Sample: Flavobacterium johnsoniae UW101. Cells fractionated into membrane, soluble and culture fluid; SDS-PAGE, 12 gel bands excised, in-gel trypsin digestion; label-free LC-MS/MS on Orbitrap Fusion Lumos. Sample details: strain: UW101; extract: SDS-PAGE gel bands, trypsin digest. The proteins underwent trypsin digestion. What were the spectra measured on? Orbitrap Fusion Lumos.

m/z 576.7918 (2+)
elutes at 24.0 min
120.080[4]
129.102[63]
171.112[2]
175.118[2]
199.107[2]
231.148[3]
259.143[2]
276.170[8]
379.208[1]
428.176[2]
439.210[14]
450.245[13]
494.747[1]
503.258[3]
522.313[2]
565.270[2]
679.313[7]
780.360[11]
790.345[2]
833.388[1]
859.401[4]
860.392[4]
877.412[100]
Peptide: FKPTNDAGFR
Confidence: 99%
Modifications: none
Precursor mass error: -2.9 ppm
Intensity explained: 72%
Bonds covered: 8 of 9
Protein: Membrane protein involved in aromatic hydrocarbon degradation (Fjoh_4941, A5FA29)
Protein positions: 386-395
Taxon: Flavobacterium johnsoniae
Observed mass: 1151.569 Da
Residues the ladder does not order: G8-F9
Ions assigned: {"immonium F": 120.080, "PT-CO internal": 171.112, "y1": 175.118, "PT internal": 199.107, "b2-NH3": 259.143, "b2": 276.170, "y3": 379.208, "PTND internal": 428.176, "y8++": 439.210, "y4": 450.245, "y9-NH3++": 494.747, "y9++": 503.258, "y5": 565.270, "y6": 679.313, "y7": 780.360, "y8-H2O": 859.401, "y8-NH3": 860.392, "y8": 877.412}